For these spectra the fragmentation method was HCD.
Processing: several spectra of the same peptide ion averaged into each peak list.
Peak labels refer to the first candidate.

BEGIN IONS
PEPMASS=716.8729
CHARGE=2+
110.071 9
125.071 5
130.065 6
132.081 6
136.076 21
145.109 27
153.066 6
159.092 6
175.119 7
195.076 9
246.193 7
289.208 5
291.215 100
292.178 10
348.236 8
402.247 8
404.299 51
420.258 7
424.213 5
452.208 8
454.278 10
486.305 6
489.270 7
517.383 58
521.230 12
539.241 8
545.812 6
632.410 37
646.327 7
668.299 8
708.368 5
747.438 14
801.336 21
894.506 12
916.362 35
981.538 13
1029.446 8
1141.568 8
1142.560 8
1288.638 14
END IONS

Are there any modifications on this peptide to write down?
Yes; an iTRAQ 4-plex tag on the N-terminus, carbamidomethylation on C2 and an iTRAQ 4-plex tag on K9.

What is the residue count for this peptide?
A total of 9 residues.

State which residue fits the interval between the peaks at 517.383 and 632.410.
The spacing comes out at 115.027. That corresponds to aspartate (D), residue mass 115.027.

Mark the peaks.
291.215 y1, 404.299 y2, 517.383 y3, 632.410 y4, 747.438 y5, 894.506 y6, 981.538 y7, 1141.568 y8, 292.178 b1, 452.208 b2, 539.241 b3, 801.336 b5, 916.362 b6, 1029.446 b7, 521.230 b3-H2O, 668.299 b4-H2O, 424.213 a2, 145.109 tag ion, 1142.560 y8 M+1

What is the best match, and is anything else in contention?
1. [iTRAQ4plex]-FC[Carbamidomethyl]SFDDLLK[iTRAQ4plex]: 99%

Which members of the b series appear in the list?
b1, b2, b3, b5, b6 and b7.

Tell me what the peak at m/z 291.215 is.
Ion: y1. m/z: 291.215. Corresponds to the last residue (K), charge 1+.